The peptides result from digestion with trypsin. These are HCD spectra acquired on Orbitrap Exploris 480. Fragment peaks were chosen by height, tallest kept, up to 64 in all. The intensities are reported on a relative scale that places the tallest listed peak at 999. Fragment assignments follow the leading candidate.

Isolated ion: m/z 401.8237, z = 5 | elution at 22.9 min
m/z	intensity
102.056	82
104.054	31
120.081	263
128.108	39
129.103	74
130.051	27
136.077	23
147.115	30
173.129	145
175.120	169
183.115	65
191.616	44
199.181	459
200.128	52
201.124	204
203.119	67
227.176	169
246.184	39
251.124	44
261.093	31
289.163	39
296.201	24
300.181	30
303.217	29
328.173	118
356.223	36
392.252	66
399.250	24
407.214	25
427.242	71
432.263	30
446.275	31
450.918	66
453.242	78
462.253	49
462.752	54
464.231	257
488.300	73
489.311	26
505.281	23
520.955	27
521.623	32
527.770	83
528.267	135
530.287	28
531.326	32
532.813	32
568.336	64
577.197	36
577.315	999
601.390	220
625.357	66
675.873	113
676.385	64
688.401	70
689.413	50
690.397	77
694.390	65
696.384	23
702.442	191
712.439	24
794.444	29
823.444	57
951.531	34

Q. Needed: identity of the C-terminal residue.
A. R (arginine).

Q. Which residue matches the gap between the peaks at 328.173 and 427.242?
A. The observed gap, 99.069, agrees with the residue mass of valine (V), 99.068.

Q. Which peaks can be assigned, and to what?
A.
175.120: y1 +R
303.217: y2 +K
432.263: y3 +E
531.326: y4 +V
694.390: y5 +Y
823.444: y6 +E
951.531: y7 +K
532.813: y8++ +L
568.336: y9++ +A
625.357: y10++ +N
675.873: y11++ +T
450.918: y11+++
328.173: b3 +GRN
427.242: b4 +V
676.385: y5-H2O
300.181: a3
399.250: a4
102.056: immonium E
136.077: immonium Y

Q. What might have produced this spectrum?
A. GRNVEVTNALKEYVEKR
Posterior probability: 0.99
Could also be: none

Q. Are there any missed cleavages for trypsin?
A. 3 found, after R2, K11 and K16.

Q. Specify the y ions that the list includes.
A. y1, y2, y3, y4, y5, y6, y7, y8, y9, y10 and y11.

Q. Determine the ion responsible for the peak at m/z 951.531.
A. The peak at m/z 951.531 is the ion y7, which here means the last 7 residues (KEYVEKR), charge 1+.

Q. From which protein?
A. Ribosome hibernation promoting factor (raiA, A0A6N7ISY1, Desulfofundulus thermobenzoicus), residues 7 to 23; number of other genes with the same peptide: 1.